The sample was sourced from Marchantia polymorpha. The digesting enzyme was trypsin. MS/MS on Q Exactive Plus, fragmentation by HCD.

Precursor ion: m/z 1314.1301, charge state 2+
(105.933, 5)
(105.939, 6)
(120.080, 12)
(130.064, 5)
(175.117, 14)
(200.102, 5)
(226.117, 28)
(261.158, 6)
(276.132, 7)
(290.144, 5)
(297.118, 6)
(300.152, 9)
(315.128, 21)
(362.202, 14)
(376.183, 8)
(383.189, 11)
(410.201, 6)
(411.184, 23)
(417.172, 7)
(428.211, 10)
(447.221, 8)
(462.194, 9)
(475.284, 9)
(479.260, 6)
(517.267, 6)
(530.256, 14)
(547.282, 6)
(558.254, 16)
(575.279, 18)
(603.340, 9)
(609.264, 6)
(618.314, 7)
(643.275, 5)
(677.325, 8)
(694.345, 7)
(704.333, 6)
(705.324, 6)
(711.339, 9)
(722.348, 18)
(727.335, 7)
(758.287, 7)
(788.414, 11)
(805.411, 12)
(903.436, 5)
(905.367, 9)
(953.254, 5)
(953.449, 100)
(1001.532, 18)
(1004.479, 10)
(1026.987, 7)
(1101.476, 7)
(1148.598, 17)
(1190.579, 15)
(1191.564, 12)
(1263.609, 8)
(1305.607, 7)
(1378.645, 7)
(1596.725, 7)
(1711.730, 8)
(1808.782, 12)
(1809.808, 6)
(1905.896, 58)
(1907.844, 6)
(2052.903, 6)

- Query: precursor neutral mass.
  Subtract 1.00728 from the m/z and multiply the result by 2: 2626.246 Da.

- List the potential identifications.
  #1 QADLFFPPDFADDFPVAMQISQK (99%)

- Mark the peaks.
  120.080 F immonium, 200.102 b2+, 261.158 internal LF, 297.118 b3-H2O+, 300.152 internal ADL, 315.128 b3+, 362.202 y3+, 376.183 internal DLF, 410.201 b4-H2O+, 411.184 b4-NH3+, 428.211 b4+, 447.221 internal ADLF, 475.284 y4+, 547.282 a5+, 558.254 b5-NH3+, 575.279 b5+, 603.340 y5+, 704.333 b6-H2O+, 705.324 b6-NH3+, 722.348 b6+, 805.411 y7+, 953.449 y17++, 1001.532 y9+, 1026.987 y18++, 1148.598 y10+, 1263.609 y11+, 1305.607 parent-NH3++, 1378.645 y12+, 1905.896 y17+